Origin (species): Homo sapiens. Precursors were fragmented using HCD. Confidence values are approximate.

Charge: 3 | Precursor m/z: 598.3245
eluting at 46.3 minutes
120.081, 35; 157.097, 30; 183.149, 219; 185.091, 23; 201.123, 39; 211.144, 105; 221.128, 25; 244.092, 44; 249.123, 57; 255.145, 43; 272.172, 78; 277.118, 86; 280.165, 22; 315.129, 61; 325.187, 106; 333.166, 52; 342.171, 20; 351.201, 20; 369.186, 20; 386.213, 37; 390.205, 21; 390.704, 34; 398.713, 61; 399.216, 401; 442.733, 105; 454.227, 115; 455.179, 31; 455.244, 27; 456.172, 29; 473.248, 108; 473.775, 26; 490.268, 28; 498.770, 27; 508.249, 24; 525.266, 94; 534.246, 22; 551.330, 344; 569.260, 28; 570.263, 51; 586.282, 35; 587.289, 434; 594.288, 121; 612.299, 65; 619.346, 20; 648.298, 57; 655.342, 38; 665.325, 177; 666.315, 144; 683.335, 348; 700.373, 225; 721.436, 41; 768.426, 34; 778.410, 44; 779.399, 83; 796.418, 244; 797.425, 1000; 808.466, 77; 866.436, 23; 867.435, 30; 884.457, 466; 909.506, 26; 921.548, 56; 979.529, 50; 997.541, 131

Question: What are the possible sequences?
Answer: {"PINEASAILSPLNSNPR": "confident"}

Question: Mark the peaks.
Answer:
internal-SP-CO	157.097
a2	183.149
internal-SP	185.091
internal-LS	201.123
b2	211.144
internal-NE	244.092
y2-NH3	255.145
y2	272.172
internal-NEA	315.129
b3	325.187
y3-NH3	369.186
y3	386.213
y7-NH3 2+	390.704
y7 2+	399.216
y8 2+	442.733
b4	454.227
y4	473.248
y9-H2O 2+	490.268
b5	525.266
y5-NH3	570.263
y5	587.289
b6-H2O	594.288
b6	612.299
a7	655.342
b7-H2O	665.325
b7-NH3	666.315
b7	683.335
y6	700.373
a8	768.426
b8-H2O	778.410
b8-NH3	779.399
b8	796.418
y7	797.425
y8-NH3	867.435
y8	884.457
b9	909.506
y9-H2O	979.529
y9	997.541

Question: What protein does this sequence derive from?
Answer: H2.0-like homeobox protein (HLX, Q14774), residues 229 to 245.

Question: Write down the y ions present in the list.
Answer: y2, y3, y4, y5, y6, y7, y8 and y9.